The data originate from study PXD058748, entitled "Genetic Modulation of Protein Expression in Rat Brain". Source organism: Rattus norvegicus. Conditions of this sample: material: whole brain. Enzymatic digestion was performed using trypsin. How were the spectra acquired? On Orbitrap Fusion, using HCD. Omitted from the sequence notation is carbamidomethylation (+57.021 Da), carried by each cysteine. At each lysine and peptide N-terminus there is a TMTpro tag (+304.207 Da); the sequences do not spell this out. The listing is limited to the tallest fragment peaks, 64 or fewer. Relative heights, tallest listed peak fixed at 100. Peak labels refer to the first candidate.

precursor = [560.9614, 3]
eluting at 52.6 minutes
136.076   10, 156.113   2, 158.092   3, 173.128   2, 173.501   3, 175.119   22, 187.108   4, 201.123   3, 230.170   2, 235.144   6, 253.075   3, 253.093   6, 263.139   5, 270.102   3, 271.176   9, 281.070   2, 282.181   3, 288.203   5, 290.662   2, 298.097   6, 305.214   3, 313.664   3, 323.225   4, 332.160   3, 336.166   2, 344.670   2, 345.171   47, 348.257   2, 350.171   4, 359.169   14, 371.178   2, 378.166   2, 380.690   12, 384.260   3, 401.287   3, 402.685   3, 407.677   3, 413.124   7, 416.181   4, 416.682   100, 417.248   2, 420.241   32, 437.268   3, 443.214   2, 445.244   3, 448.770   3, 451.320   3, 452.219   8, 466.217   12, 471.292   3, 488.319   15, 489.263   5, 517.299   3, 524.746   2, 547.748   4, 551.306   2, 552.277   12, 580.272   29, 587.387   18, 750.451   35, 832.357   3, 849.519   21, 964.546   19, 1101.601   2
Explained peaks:
175.119: y1 +R
288.203: y2 +I
401.287: y3 +L
488.319: y4 +S
587.387: y5 +V
750.451: y6 +Y
849.519: y7 +V
964.546: y8 +D
1101.601: y9 +H
551.306: y9++
420.241: b1 +D
580.272: b2 +C
359.169: b3++ +H
832.357: b4 +D
416.682: b4++
466.217: b5++ +V
547.748: b6++ +Y
158.092: y1-NH3
271.176: y2-NH3
384.260: y3-NH3
471.292: y4-NH3
407.677: b4-H2O++
552.277: a2
173.128: int SL-CO
187.108: int VS
201.123: int SL
235.144: int VY-CO
253.093: int HD
263.139: int VY
270.102: int CH-CO
298.097: int CH
332.160: int YVS-H2O
350.171: int YVS
378.166: int DVY
413.124: int CHD
136.076: Y immonium
305.214: cleaved tag
Best hit: DCHDVYVSLIR
Match confidence: 0.99
Other contenders: none
Molecular formula: C67[13C]7H118N18[15N]2O22S
Precursor mass error: -0.1 ppm
Share of listed intensity explained: 76%
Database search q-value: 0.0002
Protein match: Myotubularin related protein 7 (Mtmr7, A0A8I6GGY0)
Protein positions: 113-123
Precursor neutral mass: 1679.862 Da